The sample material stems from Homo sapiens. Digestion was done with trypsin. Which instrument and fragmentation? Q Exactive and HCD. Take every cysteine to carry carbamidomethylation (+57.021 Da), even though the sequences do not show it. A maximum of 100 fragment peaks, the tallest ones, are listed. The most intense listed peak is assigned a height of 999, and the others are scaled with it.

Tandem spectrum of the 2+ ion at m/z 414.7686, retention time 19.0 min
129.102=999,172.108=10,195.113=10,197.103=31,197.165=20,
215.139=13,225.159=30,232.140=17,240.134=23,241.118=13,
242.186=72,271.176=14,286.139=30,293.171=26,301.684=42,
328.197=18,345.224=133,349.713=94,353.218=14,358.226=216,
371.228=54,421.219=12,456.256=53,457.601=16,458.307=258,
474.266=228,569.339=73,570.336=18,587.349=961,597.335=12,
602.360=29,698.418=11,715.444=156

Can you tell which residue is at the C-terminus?
Leucine or isoleucine, L/I.

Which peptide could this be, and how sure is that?
LKEIGRI (prob. 85%)

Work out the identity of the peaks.
y3 at 345.224, y4 at 458.307, y5 at 587.349, y6 at 715.444, y6(2+) at 358.226, b2 at 242.186, b3 at 371.228, y3-NH3 at 328.197, y5-H2O at 569.339, y6-NH3 at 698.418, y6-NH3(2+) at 349.713, b2-NH3 at 225.159, b3-H2O at 353.218, EIGR internal at 456.256

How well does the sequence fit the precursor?
Compared with the calculated m/z (414.7687), the error amounts to -0.3 ppm.

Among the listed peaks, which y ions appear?
y3, y4, y5 and y6.

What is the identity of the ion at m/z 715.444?
Identity of m/z 715.444: y6 - the last 6 residues (KEIGRI), charge 1+.

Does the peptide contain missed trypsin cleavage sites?
Total missed: 2 (after K2 and R6).